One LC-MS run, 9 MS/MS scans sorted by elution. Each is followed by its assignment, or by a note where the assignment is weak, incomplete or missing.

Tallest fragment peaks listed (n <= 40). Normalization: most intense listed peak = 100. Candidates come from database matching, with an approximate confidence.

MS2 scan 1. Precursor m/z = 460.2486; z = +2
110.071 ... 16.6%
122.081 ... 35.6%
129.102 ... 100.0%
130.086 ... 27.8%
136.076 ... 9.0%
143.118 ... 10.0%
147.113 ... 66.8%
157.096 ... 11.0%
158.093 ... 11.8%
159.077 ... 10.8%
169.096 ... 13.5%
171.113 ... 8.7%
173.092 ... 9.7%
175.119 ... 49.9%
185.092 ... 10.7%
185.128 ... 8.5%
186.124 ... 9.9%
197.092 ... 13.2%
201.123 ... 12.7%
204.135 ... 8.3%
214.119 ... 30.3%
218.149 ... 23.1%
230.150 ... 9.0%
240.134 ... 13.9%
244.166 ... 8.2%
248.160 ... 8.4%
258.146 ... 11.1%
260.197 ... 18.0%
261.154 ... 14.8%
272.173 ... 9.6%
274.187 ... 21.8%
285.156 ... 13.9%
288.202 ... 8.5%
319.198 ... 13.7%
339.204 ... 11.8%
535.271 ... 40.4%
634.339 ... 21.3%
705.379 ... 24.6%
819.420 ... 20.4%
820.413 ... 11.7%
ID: VNAVSETAK isolated at M+1
Confidence in the match: 0.99
Marked peaks: 147.113 y1; 218.149 y2; 319.198 y3; 535.271 y5; 634.339 y6; 705.379 y7; 819.420 y8; 214.119 b2; 285.156 b3; 129.102 y1-18; 130.086 y1-17; 201.123 y2-17; 197.092 b2-17; 186.124 a2; 143.118 int(AV-28); 171.113 int(AV); 173.092 int(TA); 240.134 int(AVS-18); 258.146 int(AVS)

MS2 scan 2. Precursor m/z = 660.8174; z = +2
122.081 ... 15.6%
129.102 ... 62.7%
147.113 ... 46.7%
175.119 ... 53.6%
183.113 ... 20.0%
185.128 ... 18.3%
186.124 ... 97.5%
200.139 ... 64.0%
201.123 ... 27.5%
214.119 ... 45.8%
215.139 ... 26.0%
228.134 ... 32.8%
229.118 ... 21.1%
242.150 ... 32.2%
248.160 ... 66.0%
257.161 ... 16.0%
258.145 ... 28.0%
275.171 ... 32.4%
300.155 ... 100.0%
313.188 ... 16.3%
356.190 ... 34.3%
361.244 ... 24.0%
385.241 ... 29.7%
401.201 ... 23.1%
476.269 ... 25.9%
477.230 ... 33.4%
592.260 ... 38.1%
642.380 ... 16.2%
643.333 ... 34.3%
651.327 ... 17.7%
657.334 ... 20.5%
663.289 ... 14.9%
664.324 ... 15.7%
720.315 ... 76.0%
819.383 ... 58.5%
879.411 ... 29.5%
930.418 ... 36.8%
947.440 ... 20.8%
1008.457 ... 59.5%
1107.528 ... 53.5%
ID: NVVENTTTAESR
Confidence in the match: 0.75
Marked peaks: 175.119 y1; 664.324 y6; 879.411 y8; 1008.457 y9; 1107.528 y10; 214.119 b2; 313.188 b3; 186.124 a2

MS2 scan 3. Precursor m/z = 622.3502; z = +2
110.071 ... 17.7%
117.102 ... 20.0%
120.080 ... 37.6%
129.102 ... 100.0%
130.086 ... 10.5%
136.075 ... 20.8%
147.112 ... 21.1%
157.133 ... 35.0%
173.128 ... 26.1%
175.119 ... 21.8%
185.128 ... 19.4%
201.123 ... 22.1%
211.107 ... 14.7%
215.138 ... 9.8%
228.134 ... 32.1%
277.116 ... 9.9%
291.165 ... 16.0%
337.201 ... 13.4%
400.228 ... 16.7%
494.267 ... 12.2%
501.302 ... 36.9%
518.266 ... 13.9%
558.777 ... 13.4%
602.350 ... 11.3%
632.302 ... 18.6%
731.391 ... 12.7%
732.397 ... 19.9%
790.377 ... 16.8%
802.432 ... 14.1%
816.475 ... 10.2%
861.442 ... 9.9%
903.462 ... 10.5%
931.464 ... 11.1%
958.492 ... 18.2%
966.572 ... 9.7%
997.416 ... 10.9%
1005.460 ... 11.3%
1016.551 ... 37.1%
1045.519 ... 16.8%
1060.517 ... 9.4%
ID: VQAETLTPISGK
Confidence in the match: 0.99
Marked peaks: 147.112 y1; 291.165 y3; 501.302 y5; 602.350 y6; 816.475 y8; 1016.551 y10; 228.134 b2; 129.102 y1-18; 130.086 y1-17; 400.228 y8-17^2; 211.107 b2-17

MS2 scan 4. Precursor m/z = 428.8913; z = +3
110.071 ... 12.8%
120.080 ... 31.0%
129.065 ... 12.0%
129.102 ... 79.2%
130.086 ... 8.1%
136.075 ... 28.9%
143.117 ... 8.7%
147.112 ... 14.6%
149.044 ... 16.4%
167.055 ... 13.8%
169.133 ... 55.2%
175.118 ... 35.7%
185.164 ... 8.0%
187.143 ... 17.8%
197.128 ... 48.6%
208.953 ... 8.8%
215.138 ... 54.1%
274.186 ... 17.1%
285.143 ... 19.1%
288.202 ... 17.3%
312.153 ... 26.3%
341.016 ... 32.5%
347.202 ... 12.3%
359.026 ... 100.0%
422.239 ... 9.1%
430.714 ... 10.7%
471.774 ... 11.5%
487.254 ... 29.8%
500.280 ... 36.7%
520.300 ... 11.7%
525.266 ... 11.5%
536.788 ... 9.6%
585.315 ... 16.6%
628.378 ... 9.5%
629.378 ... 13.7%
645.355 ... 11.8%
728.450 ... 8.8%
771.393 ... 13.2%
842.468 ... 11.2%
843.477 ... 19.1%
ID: DPVIGRDDEIR
Confidence in the match: 0.99
Marked peaks: 175.118 y1; 288.202 y2; 430.714 y7^2; 487.254 y8^2; 536.788 y9^2; 585.315 y10^2; 312.153 b3

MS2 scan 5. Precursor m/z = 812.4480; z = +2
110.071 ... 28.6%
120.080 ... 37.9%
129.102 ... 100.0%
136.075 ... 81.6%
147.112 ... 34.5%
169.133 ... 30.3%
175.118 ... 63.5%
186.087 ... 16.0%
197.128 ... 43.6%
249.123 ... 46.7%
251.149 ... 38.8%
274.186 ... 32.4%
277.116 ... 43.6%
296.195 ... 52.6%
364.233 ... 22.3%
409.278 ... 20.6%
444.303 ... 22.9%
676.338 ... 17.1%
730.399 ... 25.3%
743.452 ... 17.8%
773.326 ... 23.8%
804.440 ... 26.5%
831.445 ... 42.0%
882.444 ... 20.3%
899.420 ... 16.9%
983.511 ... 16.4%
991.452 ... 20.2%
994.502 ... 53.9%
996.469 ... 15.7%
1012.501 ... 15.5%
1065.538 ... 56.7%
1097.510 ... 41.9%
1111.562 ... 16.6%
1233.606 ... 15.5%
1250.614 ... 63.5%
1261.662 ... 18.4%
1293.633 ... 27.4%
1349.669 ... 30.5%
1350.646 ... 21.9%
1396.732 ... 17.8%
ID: unidentified

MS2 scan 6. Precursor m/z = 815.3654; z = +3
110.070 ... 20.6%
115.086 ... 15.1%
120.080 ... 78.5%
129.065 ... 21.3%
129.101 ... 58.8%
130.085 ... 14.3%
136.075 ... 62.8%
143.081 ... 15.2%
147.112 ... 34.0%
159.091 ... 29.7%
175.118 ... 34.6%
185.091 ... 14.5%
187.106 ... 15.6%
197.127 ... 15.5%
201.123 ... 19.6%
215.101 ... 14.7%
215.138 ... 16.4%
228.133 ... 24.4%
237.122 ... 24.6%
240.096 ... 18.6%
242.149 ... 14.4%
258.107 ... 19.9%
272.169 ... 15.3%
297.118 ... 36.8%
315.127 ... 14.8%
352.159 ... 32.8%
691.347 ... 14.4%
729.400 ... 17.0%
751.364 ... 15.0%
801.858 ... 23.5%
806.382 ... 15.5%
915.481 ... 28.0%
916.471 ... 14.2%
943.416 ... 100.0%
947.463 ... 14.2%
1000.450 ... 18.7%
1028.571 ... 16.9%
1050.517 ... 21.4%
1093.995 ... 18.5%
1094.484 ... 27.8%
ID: EQGMIPADAPSYQDIDAC(cam)LTAR with a sodium ion in place of a proton (+21.982 Da) (unlocalised)
Confidence in the match: 0.40
Marked peaks: 175.118 y1; 691.347 y6; 806.382 y7; 801.858 y14^2; 943.416 y17^2; 1093.995 y20^2; 258.107 b2; 315.127 b3; 240.096 b2-18; 297.118 b3-18; 136.075 Y immonium

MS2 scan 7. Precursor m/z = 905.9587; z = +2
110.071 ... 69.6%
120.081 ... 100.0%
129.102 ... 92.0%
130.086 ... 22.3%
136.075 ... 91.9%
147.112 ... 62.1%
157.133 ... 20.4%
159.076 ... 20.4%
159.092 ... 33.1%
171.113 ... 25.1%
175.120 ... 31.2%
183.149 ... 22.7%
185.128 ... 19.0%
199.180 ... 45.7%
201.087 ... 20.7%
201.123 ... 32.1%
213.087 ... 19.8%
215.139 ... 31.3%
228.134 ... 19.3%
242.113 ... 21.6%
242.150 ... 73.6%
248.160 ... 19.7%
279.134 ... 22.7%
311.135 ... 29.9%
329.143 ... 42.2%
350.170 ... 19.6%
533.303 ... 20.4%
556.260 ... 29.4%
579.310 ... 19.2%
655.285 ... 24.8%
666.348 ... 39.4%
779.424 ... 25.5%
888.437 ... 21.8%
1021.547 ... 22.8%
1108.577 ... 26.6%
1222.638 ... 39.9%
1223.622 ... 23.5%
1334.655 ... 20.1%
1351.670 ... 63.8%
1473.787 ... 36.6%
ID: GTTSIENSELLSSMLTK
Confidence in the match: 0.99
Marked peaks: 147.112 y1; 248.160 y2; 579.310 y5; 666.348 y6; 779.424 y7; 1021.547 y9; 1108.577 y10; 1222.638 y11; 1351.670 y12; 159.076 b2; 129.102 y1-18; 130.086 y1-17; 1334.655 y12-17; 242.113 b3-18; 329.143 b4-18

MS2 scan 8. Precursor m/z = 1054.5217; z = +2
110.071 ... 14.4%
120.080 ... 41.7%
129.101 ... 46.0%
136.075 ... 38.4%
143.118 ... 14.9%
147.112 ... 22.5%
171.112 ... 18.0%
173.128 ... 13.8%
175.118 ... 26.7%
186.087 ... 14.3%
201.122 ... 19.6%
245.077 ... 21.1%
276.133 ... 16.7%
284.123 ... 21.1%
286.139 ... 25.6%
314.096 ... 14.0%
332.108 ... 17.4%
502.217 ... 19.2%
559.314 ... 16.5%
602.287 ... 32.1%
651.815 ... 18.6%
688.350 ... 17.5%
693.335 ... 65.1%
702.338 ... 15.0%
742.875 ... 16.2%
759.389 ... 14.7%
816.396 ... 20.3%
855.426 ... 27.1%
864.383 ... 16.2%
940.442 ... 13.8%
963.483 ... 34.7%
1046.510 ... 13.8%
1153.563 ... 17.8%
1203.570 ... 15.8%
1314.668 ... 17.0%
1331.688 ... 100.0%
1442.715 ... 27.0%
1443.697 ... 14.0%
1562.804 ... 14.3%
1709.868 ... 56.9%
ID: AVDESFQPTAVGFAEALNNK
Confidence in the match: 0.90
Marked peaks: 147.112 y1; 559.314 y5; 688.350 y6; 759.389 y7; 963.483 y9; 1331.688 y13; 171.112 b2; 286.139 b3; 502.217 b5; 129.101 y1-18; 1314.668 y13-17; 1442.715 y14-17; 143.118 a2; 276.133 int(GFA); 314.096 int(DES-18); 332.108 int(DES); 120.080 F immonium

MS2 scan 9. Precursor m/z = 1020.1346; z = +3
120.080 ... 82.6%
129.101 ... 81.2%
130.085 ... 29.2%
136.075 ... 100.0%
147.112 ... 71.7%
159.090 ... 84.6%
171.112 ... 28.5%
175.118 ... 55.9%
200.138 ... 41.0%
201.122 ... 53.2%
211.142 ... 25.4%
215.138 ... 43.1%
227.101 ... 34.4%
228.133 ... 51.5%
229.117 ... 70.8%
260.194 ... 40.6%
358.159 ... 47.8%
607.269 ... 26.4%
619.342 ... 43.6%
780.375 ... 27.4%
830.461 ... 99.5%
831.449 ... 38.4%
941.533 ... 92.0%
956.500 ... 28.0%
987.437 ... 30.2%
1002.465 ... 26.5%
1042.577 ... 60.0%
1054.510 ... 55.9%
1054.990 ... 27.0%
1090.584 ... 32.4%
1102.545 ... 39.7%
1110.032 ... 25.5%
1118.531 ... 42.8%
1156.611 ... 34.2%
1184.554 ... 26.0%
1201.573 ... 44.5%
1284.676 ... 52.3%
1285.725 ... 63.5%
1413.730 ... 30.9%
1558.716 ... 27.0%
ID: IDEWMM(ox)QGMTEFEGHEFIPVTASDLK isolated at M+1
Confidence in the match: 0.50
Next best: IDEWM(ox)MQGMTEFEGHEFIPVTASDLK isolated at M+1 [0.35]
Positional isomers that this scan does not fully resolve.
Marked peaks (top candidate): 147.112 y1; 260.194 y2; 830.461 y8; 1413.730 y13; 1054.510 y19^2; 1118.531 y20^2; 229.117 b2; 358.159 b3; 129.101 y1-18; 130.085 y1-17; 201.122 a2; 120.080 F immonium; 159.090 W immonium

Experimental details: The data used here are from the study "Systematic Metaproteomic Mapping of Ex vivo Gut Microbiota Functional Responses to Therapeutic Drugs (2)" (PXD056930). Sample conditions: organism: human gut metagenome; material: feces (ex vivo cultured gut microbiota). The peptides come from proteins digested with trypsin. Note that the data were acquired on Orbitrap Exploris 480 with HCD fragmentation.